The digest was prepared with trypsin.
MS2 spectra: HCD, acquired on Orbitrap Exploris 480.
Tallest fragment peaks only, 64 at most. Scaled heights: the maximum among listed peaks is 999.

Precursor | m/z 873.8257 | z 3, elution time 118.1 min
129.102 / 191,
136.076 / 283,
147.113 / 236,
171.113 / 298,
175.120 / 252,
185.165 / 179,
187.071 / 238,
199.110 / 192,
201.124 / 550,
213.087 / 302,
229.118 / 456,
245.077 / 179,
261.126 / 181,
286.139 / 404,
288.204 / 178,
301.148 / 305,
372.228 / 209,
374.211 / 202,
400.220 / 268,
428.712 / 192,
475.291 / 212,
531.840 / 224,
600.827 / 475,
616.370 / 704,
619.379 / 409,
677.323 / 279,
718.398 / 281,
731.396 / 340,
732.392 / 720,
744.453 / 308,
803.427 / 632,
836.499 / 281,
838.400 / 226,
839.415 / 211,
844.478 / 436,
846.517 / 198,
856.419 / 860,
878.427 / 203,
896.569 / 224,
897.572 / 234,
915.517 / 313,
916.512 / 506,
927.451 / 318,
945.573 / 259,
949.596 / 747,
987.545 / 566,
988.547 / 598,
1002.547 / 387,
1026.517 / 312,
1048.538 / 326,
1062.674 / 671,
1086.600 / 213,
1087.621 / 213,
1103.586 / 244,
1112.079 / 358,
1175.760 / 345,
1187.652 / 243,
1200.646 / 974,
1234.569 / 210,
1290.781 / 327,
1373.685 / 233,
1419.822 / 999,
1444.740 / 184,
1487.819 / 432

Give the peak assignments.
y1 147.113
y6 616.370
y7 731.396
y8 844.478
y9 915.517
y10 1002.547
y11 1103.586
y12 1200.646
y12²⁺ 600.827
b2 171.113
b8 836.499
b9 949.596
b9²⁺ 475.291
b10 1062.674
b10²⁺ 531.840
b11 1175.760
b12 1290.781
b13 1419.822
y1-H2O 129.102
y2-NH3 201.124
int PTS 286.139

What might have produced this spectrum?
AVALRPEVLLLDEPTSALDPISTAK
Assignment confidence: secure
Looks chimeric with: VSNVYNPATGEVQATVALASVEELR, 3+, precursor 873.12. Ions: y1 175.120, y2 288.204, b3 301.148, b4 400.220, b6 677.323, y6 732.392, y7 803.427, y8 916.512, y9 987.545